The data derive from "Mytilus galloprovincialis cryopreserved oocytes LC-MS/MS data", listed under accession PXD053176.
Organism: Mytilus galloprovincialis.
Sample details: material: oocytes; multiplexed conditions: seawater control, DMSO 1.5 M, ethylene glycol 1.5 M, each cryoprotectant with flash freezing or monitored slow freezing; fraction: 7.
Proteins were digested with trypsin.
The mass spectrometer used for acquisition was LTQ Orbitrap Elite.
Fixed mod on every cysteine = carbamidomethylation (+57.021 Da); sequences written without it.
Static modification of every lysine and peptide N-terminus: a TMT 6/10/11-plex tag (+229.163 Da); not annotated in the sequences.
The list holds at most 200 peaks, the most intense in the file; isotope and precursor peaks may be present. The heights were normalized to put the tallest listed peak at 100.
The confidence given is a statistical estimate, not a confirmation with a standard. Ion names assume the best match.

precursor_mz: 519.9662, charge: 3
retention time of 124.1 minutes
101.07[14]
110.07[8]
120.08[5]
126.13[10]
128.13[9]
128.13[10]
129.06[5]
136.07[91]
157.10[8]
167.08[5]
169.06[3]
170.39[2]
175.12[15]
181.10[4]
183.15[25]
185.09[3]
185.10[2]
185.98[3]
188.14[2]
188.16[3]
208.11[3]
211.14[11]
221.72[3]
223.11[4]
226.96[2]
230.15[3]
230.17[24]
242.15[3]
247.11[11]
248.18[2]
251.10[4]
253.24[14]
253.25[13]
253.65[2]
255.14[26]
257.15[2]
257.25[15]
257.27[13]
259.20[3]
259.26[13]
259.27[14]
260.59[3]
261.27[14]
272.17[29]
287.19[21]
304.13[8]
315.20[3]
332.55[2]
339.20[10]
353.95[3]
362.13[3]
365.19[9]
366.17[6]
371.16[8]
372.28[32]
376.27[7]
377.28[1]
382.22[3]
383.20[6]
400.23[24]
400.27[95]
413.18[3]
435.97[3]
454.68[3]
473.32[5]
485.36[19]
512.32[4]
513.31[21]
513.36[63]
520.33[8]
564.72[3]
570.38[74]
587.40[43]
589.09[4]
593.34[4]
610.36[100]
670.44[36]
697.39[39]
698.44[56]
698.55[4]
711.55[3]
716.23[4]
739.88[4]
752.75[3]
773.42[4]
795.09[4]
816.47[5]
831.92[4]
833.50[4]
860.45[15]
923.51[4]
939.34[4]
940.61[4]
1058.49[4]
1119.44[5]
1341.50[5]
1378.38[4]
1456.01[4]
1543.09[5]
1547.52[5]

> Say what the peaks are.
y1 175.12
y2 272.17
y3 400.23
y4 513.31
y5 610.36
y6 697.39
y7 860.45
b1 287.19
b2 400.27
b3 513.36
b4 570.38
b5 698.44
y2-17 255.14
y3-18 382.22
y3-17 383.20
y5-17 593.34
a1 259.20
a2 372.28
a3 485.36
a5 670.44
SP-28 internal 157.10
SP-18 internal 167.08
PI-28 internal 183.15
SP internal 185.09
PI internal 211.14
YS-28 internal 223.11
IQ internal 242.15
YS internal 251.10
PIQ internal 339.20
immonium Q 101.07
immonium Y 136.07
whole tag 230.17
tag reporter 126.13
tag reporter 128.13
tag reporter 128.13

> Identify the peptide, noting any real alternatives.
1. GLLGQYSPIQPR	99%

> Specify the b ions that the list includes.
b1, b2, b3, b4 and b5.

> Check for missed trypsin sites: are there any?
No site was missed.

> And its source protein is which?
2-hydroxyacyl-CoA lyase 2 (MGAL_10B059971, A0A8B6GU83), residues 187 to 198.